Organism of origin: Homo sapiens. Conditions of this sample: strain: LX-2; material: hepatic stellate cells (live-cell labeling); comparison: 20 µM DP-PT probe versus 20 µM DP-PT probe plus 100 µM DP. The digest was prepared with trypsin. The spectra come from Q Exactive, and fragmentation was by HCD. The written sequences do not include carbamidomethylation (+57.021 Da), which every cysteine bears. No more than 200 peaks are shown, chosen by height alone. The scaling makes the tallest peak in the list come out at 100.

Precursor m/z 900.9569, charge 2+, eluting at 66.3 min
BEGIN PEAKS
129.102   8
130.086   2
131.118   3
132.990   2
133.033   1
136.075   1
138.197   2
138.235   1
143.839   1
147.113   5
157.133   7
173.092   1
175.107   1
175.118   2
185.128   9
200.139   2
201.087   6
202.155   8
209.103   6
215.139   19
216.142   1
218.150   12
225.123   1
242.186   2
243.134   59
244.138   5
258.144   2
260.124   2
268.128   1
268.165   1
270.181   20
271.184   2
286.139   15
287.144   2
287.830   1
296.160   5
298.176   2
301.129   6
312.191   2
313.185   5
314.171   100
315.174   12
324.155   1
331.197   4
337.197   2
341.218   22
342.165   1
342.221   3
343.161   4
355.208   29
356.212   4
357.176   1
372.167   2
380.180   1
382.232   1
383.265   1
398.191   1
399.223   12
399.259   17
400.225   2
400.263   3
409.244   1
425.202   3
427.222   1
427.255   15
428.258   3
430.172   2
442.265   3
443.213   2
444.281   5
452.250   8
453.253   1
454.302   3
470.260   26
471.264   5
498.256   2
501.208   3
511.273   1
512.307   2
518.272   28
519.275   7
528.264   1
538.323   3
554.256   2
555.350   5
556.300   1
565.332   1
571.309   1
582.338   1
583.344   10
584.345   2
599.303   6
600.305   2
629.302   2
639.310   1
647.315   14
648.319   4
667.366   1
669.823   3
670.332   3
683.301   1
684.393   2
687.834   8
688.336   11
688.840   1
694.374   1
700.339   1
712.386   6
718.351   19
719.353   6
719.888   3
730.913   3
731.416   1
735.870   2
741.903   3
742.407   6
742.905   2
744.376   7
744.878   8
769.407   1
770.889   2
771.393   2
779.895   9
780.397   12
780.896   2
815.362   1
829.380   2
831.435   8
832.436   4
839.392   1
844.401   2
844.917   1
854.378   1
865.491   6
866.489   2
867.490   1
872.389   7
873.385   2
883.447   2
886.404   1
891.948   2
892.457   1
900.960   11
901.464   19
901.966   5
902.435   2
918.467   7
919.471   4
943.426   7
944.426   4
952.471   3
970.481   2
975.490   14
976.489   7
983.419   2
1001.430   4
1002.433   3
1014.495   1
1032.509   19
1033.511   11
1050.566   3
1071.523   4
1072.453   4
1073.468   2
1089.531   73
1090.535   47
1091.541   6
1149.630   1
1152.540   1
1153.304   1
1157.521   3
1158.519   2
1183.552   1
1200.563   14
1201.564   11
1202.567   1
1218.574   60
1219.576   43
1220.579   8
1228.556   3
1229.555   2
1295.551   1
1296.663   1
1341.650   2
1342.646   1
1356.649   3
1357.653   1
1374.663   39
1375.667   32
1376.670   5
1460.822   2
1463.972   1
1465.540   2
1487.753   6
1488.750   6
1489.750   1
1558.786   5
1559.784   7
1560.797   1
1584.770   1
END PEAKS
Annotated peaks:
m/z 147.113: y1
m/z 218.150: y2
m/z 355.208: y3
m/z 518.272: y4
m/z 647.315: y5
m/z 718.351: y6
m/z 831.435: y7
m/z 918.467: y8
m/z 975.490: y9
m/z 1032.509: y10
m/z 1089.531: y11
m/z 1218.574: y12
m/z 1374.663: y13
m/z 687.834: y13++
m/z 1487.753: y14
m/z 744.376: y14++
m/z 1558.786: y15
m/z 779.895: y15++
m/z 243.134: b2
m/z 314.171: b3
m/z 427.255: b4
m/z 583.344: b5
m/z 712.386: b6
m/z 769.407: b7
m/z 883.447: b9
m/z 970.481: b10
m/z 129.102: y1-H2O
m/z 130.086: y1-NH3
m/z 200.139: y2-H2O
m/z 337.197: y3-H2O
m/z 629.302: y5-H2O
m/z 700.339: y6-H2O
m/z 1014.495: y10-H2O
m/z 1071.523: y11-H2O
m/z 1200.563: y12-H2O
m/z 1356.649: y13-H2O
m/z 735.870: y14-NH3++
m/z 770.889: y15-H2O++
m/z 225.123: b2-H2O
m/z 296.160: b3-H2O
m/z 409.244: b4-H2O
m/z 565.332: b5-H2O
m/z 694.374: b6-H2O
m/z 952.471: b10-H2O
m/z 215.139: a2
m/z 399.259: a4
m/z 555.350: a5
m/z 684.393: a6
m/z 891.948: precursor-H2O++
m/z 900.960: precursor++
m/z 157.133: internal AL-CO
m/z 173.092: internal EA-CO
m/z 185.128: internal AL
m/z 201.087: internal EA
m/z 209.103: internal HA
m/z 242.186: internal LK(fo)-CO
m/z 258.144: internal GSL
m/z 268.128: internal K(fo)E-H2O
m/z 270.181: internal LK(fo)
m/z 286.139: internal K(fo)E
m/z 301.129: internal YH
m/z 341.218: internal ALK(fo)
m/z 343.161: internal K(fo)EG
m/z 372.167: internal YHA
m/z 399.223: internal LK(fo)E
m/z 430.172: internal EYH
m/z 470.260: internal EALK(fo)
m/z 501.208: internal AEYH
m/z 136.075: imm(Y)
m/z 216.142: a2 iso1
m/z 244.138: b2 iso1
m/z 271.184: internal LK(fo) iso1
m/z 287.144: internal K(fo)E iso1
m/z 315.174: b3 iso1
m/z 342.221: internal ALK(fo) iso1
m/z 356.212: y3 iso1
m/z 400.225: internal LK(fo)E iso1
m/z 400.263: a4 iso1
m/z 428.258: b4 iso1
m/z 471.264: internal EALK(fo) iso1
m/z 519.275: y4 iso1
m/z 584.345: b5 iso1
m/z 648.319: y5 iso1
m/z 688.336: y13++ iso1
m/z 688.840: y13++ iso2
m/z 719.353: y6 iso1
m/z 744.878: y14++ iso1
m/z 771.393: y15-H2O++ iso1
m/z 780.397: y15++ iso1
m/z 780.896: y15++ iso2
m/z 832.436: y7 iso1
m/z 892.457: precursor-H2O++ iso1
m/z 901.464: precursor++ iso1
m/z 901.966: precursor++ iso2
m/z 919.471: y8 iso1
m/z 976.489: y9 iso1
m/z 1033.511: y10 iso1
m/z 1090.535: y11 iso1
m/z 1091.541: y11 iso2
m/z 1201.564: y12-H2O iso1
m/z 1202.567: y12-H2O iso2
m/z 1219.576: y12 iso1
m/z 1220.579: y12 iso2
m/z 1357.653: y13-H2O iso1
m/z 1375.667: y13 iso1
m/z 1376.670: y13 iso2
m/z 1488.750: y14 iso1
m/z 1489.750: y14 iso2
m/z 1559.784: y15 iso1
m/z 1560.797: y15 iso2
Best match: LEALK(fo)EGGGSLAEYHAK
How sure: high
Calculated mass: 1799.9054 Da | Mass error: -3.4 ppm | Bonds covered: 15 of 16 | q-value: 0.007 | Protein: Apolipoprotein A-I (APOA1, P15497) | Residues: 201-217 | Precursor neutral mass: 1799.899 Da | Order taken from the database: L1-E2